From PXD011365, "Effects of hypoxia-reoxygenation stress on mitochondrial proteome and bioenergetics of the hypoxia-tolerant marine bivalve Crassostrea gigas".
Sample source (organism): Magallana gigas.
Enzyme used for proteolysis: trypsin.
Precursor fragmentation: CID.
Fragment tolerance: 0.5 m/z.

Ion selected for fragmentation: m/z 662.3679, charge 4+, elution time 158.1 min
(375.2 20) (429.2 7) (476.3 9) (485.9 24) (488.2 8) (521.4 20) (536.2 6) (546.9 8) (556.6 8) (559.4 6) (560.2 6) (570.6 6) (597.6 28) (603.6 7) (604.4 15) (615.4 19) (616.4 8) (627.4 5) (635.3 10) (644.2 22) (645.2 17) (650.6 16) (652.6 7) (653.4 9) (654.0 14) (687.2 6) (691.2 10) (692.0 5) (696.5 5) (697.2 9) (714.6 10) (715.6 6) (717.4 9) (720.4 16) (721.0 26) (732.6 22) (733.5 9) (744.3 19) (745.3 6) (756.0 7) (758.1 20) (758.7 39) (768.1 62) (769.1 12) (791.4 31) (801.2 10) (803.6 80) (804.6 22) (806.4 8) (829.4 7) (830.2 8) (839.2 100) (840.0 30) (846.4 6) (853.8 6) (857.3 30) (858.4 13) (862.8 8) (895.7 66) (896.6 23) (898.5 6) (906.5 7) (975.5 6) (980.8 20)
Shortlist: {"C[Carbamidomethyl]DVIAQGIIAAAEELHLKVPIMVR": "near certain, 99%"}
Modified residues: carbamidomethylation on C1
Chemical formula: C117H200N32O33S2
Error: +1.1 ppm
Bond coverage: 14 of 23
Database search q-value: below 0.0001
Annotation:
375.2	b3
488.2	b4
546.9	y9++
559.4	b5
615.4	y5
616.4	y5 iso1
635.3	y17+++
687.2	b6
696.5	y6-H2O
714.6	y6 or y20-H2O+++
732.6	y12++
744.3	b7
745.3	b7 iso1
768.1	y13++
791.4	y22+++
803.6	y14++
839.2	y15++
846.4	b16++
857.3	b8
858.4	b8 iso1
895.7	y16++
980.8	y18++